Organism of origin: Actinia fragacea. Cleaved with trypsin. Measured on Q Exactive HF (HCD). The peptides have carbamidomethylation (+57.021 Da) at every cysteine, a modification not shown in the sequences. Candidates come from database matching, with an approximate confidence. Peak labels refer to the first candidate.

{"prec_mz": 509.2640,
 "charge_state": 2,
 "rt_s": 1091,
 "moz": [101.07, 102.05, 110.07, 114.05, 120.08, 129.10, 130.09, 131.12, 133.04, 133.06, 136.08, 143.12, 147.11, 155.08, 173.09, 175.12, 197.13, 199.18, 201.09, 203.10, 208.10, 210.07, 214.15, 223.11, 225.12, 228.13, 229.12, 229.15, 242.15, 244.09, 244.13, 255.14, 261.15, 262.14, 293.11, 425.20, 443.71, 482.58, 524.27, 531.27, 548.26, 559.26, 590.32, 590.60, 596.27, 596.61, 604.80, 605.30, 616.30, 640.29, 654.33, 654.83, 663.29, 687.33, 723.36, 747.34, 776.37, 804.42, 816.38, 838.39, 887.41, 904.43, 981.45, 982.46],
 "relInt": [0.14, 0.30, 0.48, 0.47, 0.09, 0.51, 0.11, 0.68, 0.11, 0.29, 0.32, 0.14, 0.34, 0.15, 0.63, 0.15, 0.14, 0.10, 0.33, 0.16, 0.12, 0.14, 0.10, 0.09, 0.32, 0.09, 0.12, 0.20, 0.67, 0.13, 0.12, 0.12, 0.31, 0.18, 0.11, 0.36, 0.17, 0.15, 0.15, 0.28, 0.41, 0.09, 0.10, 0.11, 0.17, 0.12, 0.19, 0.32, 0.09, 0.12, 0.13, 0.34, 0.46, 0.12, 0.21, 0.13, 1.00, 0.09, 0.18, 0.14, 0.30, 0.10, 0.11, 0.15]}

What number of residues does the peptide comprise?
Length: 9 residues.

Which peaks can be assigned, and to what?
147.11 is y1 +K, 261.15 is y2 +N, 548.26 is y5 +GTE, 663.29 is y6 +D, 776.37 is y7 +L, 904.43 is y8 +Q, 242.15 is b2 +LQ, 129.10 is y1-H2O, 130.09 is y1-NH3, 244.13 is y2-NH3, 887.41 is y8-NH3, 443.71 is y8-H2O++, 225.12 is b2-NH3, 214.15 is a2, 101.07 is immonium Q, 102.05 is immonium E

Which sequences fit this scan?
1. LQLDGTENK, 99%

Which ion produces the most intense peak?
The peak at m/z 776.37 is y7: the last 7 residues (LDGTENK), charge 1+.

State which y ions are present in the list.
y1, y2, y5, y6, y7 and y8.

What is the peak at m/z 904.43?
At m/z 904.43 the ion is y8, which denotes the last 8 residues (QLDGTENK), charge 1+.